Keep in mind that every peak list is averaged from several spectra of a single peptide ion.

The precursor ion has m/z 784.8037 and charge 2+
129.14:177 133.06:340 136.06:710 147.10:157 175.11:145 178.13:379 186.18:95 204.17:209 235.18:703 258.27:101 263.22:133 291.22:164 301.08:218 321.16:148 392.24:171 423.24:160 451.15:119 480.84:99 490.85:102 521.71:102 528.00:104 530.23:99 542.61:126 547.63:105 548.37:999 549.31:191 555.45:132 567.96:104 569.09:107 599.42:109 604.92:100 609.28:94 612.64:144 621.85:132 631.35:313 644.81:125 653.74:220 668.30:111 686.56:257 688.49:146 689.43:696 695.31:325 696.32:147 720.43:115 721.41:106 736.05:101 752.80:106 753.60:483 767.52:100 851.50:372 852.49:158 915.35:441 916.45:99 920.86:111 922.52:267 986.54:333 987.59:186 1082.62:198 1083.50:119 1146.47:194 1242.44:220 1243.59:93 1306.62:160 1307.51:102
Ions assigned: [(129.14, "y1-H2O+"), (147.10, "y1+"), (186.18, "y2-H2O+"), (204.17, "y2+"), (235.18, "a2+"), (263.22, "b2+"), (291.22, "y3+"), (423.24, "b3+"), (451.15, "y4+"), (530.23, "y5-H2O+"), (548.37, "y5+"), (549.31, "y5+ isotope"), (653.74, "y11++"), (695.31, "y6+"), (696.32, "y6+ isotope"), (915.35, "y8+"), (916.45, "y8+ isotope"), (986.54, "y9+"), (987.59, "y9+ isotope"), (1146.47, "y10+"), (1306.62, "y11+"), (1307.51, "y11+ isotope")]
Candidates, best first:
  YVC(+57.02)C(+57.02)AGYM(+15.99)PC(+57.02)SGK | almost certain
Molecular formula: C64H97N17O21S4
Monoisotopic mass: 1567.5928 Da
Order not shown by the fragments: Y1-V2, G6-Y7

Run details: Organism of origin: Zea mays. The experiment used HCD for fragmentation. Fragment m/z values are accurate only to about 0.5.